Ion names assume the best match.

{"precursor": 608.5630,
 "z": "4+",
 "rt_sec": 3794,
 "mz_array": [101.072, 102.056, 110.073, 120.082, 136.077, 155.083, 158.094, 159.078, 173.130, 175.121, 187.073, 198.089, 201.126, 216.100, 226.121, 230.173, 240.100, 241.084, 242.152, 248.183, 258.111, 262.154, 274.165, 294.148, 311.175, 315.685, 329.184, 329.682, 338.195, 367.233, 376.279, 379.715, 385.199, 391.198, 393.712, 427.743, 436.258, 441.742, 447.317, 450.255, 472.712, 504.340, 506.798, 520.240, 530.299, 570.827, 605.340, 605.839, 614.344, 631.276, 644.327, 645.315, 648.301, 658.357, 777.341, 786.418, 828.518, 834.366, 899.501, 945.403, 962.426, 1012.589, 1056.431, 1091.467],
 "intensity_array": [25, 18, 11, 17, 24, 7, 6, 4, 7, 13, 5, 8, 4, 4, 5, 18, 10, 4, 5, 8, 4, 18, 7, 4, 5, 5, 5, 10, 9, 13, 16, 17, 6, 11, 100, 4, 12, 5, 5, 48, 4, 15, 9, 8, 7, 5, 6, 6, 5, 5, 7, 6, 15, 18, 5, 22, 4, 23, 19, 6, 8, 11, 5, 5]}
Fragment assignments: 175.121 [y1 +R], 262.154 [y2 +S], 391.198 [y3 +E], 520.240 [y4 +E], 648.301 [y5 +Q], 777.341 [y6 +E], 834.366 [y7 +G], 962.426 [y8 +Q], 1091.467 [y9 +E], 367.233 [b1 +[TMT6plex]-H], 530.299 [b2 +Y], 658.357 [b3 +Q], 329.682 [b3²⁺], 786.418 [b4 +Q], 393.712 [b4²⁺], 899.501 [b5 +L], 450.255 [b5²⁺], 1012.589 [b6 +L], 506.798 [b6²⁺], 570.827 [b7²⁺ +Q], 614.344 [b8²⁺ +S], 158.094 [y1-NH3], 631.276 [y5-NH3], 945.403 [y8-NH3], 472.712 [y8-H2O²⁺], 385.199 [b4-NH3²⁺], 441.742 [b5-NH3²⁺], 605.340 [b8-H2O²⁺], 159.078 [GE-CO internal], 173.130 [SL-CO internal], 187.073 [GE internal], 198.089 [QS-H2O internal], 201.126 [SL internal], 216.100 [QS internal], 240.100 [EQ-H2O internal], 242.152 [QL internal], 258.111 [EQ internal], 311.175 [LQS-H2O internal], 329.184 [LQS internal], 101.072 [imm Q], 102.056 [imm E], 110.073 [imm H], 136.077 [imm Y], 230.173 [cleaved tag], 605.839 [b8-H2O²⁺+i]
Likeliest peptide: [TMT6plex]-HYQQLLQSLEQGEQEESR
Posterior probability: 99%
Not ruled out: none close
Mods: a TMT 6/10/11-plex tag on the N-terminus
Chemical formula: C100[13C]4H164N29[15N]O37
Precursor mass error: +10.3 ppm
Intensity explained: 79%
Bonds covered: 17 of 17
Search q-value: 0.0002
From protein: Plectin (Plec, Q9QXS1)
Observed mass: 2430.223 Da
Order not shown by the fragments: none

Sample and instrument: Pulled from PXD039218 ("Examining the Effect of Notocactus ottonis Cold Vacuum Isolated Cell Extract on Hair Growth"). The sample: organism: Mus musculus; material: skin; treatment: vehicle (propylene glycol, ethanol, water); time: 1 week; fraction: 4. The peptides result from digestion with trypsin. The peptide ions were fragmented by HCD; the mass spectrometer was Q Exactive.